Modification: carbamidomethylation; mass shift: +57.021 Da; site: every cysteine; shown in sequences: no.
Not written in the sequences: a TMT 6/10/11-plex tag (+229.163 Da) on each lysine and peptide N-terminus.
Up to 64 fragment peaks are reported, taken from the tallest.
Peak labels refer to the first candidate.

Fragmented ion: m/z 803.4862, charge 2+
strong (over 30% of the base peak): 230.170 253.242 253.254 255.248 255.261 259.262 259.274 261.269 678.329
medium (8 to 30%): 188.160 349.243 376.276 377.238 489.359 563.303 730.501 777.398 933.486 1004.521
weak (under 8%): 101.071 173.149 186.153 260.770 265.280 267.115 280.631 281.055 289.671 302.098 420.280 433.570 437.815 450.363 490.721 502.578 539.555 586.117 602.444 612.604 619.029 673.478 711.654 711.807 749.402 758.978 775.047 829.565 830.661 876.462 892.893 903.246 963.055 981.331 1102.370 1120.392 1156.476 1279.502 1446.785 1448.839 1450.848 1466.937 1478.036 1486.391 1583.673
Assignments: 376.276 [y1 +K] | 489.359 [y2 +L] | 602.444 [y3 +L] | 673.478 [y4 +A] | 730.501 [y5 +G] | 829.565 [y6 +V] | 377.238 [b1 +F] | 563.303 [b3 +AD] | 678.329 [b4 +D] | 777.398 [b5 +V] | 876.462 [b6 +V] | 933.486 [b7 +G] | 1004.521 [b8 +A] | 349.243 [a1] | 420.280 [a2] | 749.402 [a5] | 302.098 [internal ADD] | 230.170 [cleaved tag]
Proposed peptide: FADDVVGALLK
Estimated probability: 99%
PTMs: only the fixed ones
Chemical formula: C69[13C]8H126N14[15N]2O20
Theoretical neutral mass: 1604.9543 Da
Intensity explained: 37%
Cleavages seen: 9 of 10
Protein match: Small ribosomal subunit protein mS29 (MGAL_10B026327, A0A8B6FYB5)
Location: 248-258
Neutral mass: 1604.958 Da

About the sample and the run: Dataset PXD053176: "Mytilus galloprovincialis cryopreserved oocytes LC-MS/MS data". Species of origin: Mytilus galloprovincialis. The sample: material: oocytes; multiplexed conditions: seawater control, DMSO 1.5 M, ethylene glycol 1.5 M, each cryoprotectant with flash freezing or monitored slow freezing; fraction: 6. Digested with trypsin. Data were collected on LTQ Orbitrap Elite.